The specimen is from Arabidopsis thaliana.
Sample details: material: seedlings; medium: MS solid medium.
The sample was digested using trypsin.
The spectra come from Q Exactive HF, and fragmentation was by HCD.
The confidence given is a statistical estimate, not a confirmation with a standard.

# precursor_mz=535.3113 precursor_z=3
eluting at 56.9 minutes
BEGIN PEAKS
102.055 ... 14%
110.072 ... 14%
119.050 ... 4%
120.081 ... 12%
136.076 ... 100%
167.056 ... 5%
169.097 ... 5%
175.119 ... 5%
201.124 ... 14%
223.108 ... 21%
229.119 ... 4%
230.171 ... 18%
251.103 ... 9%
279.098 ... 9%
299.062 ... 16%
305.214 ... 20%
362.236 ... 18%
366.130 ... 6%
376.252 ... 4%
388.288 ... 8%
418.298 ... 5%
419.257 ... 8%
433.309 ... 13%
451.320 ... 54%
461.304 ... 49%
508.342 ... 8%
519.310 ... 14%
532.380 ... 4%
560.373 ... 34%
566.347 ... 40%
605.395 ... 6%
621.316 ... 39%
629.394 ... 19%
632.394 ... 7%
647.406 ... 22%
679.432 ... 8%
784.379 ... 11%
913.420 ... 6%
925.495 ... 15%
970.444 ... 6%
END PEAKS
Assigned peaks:
mz,ion
136.08,imm(Y)
201.12,internal DL-CO
223.11,internal SY-CO
229.12,internal DL
251.10,internal SY
279.10,internal YD
305.21,whole tag
362.24,b1
366.13,internal SYD
433.31,a2
451.32,y1
461.30,b2
532.38,a3
560.37,b3
566.35,y2
629.39,b4-H2O
647.41,b4
679.43,y3
925.50,b6
Peptide call: (+304.21)-GVVSYDLDK(+304.21) (confidence 0.99)
Modified residues: a TMTpro tag on the N-terminus and a TMTpro tag on K9; Mass error: +0.4 ppm; Order taken from the database: Y5-D6